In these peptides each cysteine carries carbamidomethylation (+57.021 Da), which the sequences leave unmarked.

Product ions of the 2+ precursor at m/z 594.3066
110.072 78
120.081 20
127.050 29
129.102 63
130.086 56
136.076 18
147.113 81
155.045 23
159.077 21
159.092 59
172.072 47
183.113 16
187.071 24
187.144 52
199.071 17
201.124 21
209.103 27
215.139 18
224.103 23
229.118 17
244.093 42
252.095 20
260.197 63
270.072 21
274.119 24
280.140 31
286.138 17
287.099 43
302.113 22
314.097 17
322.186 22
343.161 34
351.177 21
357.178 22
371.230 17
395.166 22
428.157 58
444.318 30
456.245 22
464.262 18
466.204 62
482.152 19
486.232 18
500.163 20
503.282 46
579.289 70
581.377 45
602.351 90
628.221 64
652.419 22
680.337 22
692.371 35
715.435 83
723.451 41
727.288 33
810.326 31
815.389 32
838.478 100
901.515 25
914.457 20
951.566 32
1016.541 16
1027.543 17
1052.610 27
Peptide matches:
  GNDWIVNELK [very high]
Mods: none
Formula: C53H82N14O17
Theoretical neutral mass: 1186.5982 Da
Explained intensity: 36%
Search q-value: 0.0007
Precursor neutral mass: 1186.599 Da
Residues whose order the peaks leave open: G1-N2, N7-E8
Fragment annotation:
mz,ion
129.102,y1-H2O
130.086,y1-NH3
147.113,y1
155.045,b2-NH3
159.092,Imm-W
172.072,b2
260.197,y2
270.072,b3-NH3
287.099,b3
343.161,internal VNE
357.178,internal NEL
371.230,y3-H2O
456.245,internal IVNE
503.282,y4
602.351,y5
715.435,y6
901.515,y7
1016.541,y8

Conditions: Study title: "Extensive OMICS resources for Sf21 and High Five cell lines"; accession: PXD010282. The study's record names Spodoptera frugiperda and Trichoplusia ni. Sample conditions: strain: Sf21; material: cells; extract: tryptic peptides, high pH reversed-phase prefractionated; method: MaxQuant Andromeda peak list, HCD FTMS. Digest: trypsin. Fragment m/z values are singly charged equivalents where a charge could be assigned, and as recorded otherwise.